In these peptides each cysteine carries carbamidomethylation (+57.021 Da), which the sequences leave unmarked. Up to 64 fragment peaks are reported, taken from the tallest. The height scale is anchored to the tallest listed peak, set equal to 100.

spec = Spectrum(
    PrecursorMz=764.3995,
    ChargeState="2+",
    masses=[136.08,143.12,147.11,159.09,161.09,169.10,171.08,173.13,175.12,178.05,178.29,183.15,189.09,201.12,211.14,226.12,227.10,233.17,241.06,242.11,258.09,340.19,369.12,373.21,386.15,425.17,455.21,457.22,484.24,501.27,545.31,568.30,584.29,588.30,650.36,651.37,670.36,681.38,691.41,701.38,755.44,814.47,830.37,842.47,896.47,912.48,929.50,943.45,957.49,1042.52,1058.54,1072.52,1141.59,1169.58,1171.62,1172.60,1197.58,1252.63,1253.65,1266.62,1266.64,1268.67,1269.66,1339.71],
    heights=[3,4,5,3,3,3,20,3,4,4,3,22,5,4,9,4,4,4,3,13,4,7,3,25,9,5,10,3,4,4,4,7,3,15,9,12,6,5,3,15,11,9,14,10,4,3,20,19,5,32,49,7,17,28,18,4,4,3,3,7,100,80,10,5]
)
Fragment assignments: 147.11 y1; 373.21 y3; 501.27 y4; 588.30 y5; 701.38 y6; 814.47 y7; 929.50 y8; 1058.54 y9; 1171.62 y10; 1268.67 y11; 1339.71 y12; 670.36 y12(2+); 189.09 b2; 484.24 y4-NH3; 171.08 b2-H2O; 242.11 b3-H2O; 161.09 a2; 169.10 internal-AP; 173.13 internal-LS-CO; 183.15 internal-PI-CO; 201.12 internal-LS; 211.14 internal-PI; 226.12 internal-QP; 227.10 internal-PE; 340.19 internal-PIE; 455.21 internal-PIED; 568.30 internal-PIEDI; 681.38 internal-PIEDIL
Top candidate: TSAPIEDILSQPEK
ID confidence: near certain
Mass error: +1.1 ppm
Bonds covered: 11 of 13
From protein: NACHT, LRR and PYD domains-containing protein 4C (Nlrp4c, Q3TKR3)
Species: Mus musculus
Neutral mass: 1526.784 Da
Order not shown by the fragments: T1-S2, P12-E13

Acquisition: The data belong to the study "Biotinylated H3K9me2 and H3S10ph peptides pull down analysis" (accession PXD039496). Taxonomy: Mus musculus. Sample conditions: strain: EGFP-SSC cell line; material: spermatogonial stem cell lysate; time: 48 h differentiation co-culture; extract: biotin-streptavidin peptide pull-down, on-bead digest. The proteins had been digested by trypsin. Spectra from Orbitrap Fusion Lumos. Charge deconvolution was applied to those fragments whose charge was readable.